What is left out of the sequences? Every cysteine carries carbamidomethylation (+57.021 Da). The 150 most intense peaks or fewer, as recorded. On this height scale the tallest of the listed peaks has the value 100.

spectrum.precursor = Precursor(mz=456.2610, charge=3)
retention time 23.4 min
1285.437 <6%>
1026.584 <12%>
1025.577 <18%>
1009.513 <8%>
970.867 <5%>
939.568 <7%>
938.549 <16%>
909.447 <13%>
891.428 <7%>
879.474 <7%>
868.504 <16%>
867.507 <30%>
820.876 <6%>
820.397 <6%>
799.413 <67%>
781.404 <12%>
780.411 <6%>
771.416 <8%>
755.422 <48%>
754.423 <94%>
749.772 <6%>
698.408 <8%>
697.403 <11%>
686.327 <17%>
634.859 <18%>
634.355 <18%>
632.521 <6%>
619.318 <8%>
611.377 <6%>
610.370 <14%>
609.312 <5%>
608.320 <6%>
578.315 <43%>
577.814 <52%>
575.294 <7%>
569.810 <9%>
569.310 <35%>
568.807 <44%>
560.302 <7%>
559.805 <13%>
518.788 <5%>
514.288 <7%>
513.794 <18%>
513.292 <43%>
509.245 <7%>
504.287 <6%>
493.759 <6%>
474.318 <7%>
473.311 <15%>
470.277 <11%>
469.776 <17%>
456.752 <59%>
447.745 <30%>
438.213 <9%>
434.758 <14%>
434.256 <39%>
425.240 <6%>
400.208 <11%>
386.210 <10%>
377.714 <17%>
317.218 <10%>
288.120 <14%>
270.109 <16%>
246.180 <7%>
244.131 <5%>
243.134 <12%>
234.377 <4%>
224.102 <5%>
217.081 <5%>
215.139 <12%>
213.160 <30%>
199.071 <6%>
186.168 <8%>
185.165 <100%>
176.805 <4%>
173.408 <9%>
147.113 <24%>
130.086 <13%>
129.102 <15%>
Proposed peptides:
* VLESALGSHGVAVK, probability 99%
Formula: C60H103N17O19
Theoretical neutral mass: 1365.7616 Da
Intensity explained: 72%
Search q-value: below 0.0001
Protein: DNA translocase SpoIIIE (spoIIIE, A0A0D8FYH9)
Position in protein: 311-324
Protein's organism: Ferrimicrobium acidiphilum
Precursor neutral mass: 1365.761 Da
Fragment assignments: y1-18 = 129.10, y1-17 = 130.09, y1 = 147.11, a2 = 185.17, a2+i = 186.17, int. ES-18 = 199.07, b2 = 213.16, int. LE-28 = 215.14, int. ES = 217.08, int. LE = 243.13, y2 = 246.18, int. ESA-18 = 270.11, int. ESA = 288.12, y3 = 317.22, y8(2+) = 377.71, y9(2+) = 434.26, y9(2+)+i = 434.76, b9(2+) = 447.75, y10(2+) = 469.78, y10(2+)+i = 470.28, y5 = 473.31, y5+i = 474.32, y11-18(2+) = 504.29, y11(2+) = 513.29, y11(2+)+i = 513.79, y12-18(2+) = 568.81, y12-18(2+)+i = 569.31, y12-18(2+)+2i = 569.81, y12(2+) = 577.81, y12(2+)+i = 578.32, y6 = 610.37, y6+i = 611.38, y13(2+) = 634.36, y13(2+)+i = 634.86, y7 = 697.40, y7+i = 698.41, y8 = 754.42, y8+i = 755.42, y9 = 867.51, y9+i = 868.50, y10 = 938.55, y11 = 1025.58, y11+i = 1026.58

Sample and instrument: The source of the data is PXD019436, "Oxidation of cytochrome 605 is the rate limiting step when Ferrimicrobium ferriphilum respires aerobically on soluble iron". Sample organism: Ferrimicrobium acidiphilum DSM 19497. Sample details: strain: DSM 19497; material: cells. Proteolytic enzyme: trypsin. For these measurements the instrument was Orbitrap Fusion and fragmentation was done by HCD.